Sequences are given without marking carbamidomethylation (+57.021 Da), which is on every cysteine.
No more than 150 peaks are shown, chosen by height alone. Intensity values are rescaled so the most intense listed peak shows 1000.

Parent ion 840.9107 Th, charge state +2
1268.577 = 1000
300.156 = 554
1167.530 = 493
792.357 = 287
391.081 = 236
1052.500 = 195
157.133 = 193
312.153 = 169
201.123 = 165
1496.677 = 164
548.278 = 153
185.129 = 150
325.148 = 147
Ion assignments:
y10: 1268.577
b3: 300.156
y9: 1167.530
y6: 792.357
y8: 1052.500
a2: 157.133
y12: 1496.677
y4: 548.278
b2: 185.129
Top hit: ALDLTDFIEDMELR, 0.99
Error: -0.5 ppm
Explained intensity: 82%
Backbone bonds with an ion: 7 of 13
Protein: Nuclear pore complex protein Nup133 (LOC113492995, A0A7E5VE26)
Protein positions: 1026-1039
Protein's organism: Trichoplusia ni

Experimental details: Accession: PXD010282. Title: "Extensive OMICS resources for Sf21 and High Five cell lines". The study's record names Spodoptera frugiperda and Trichoplusia ni. Experimental condition: strain: High Five; material: cells; extract: tryptic peptides, high pH reversed-phase prefractionated; method: MaxQuant Andromeda peak list, HCD FTMS. Protein cleavage by trypsin. The peak lists were processed by MaxQuant, which moves fragments of known charge to their 1+ m/z.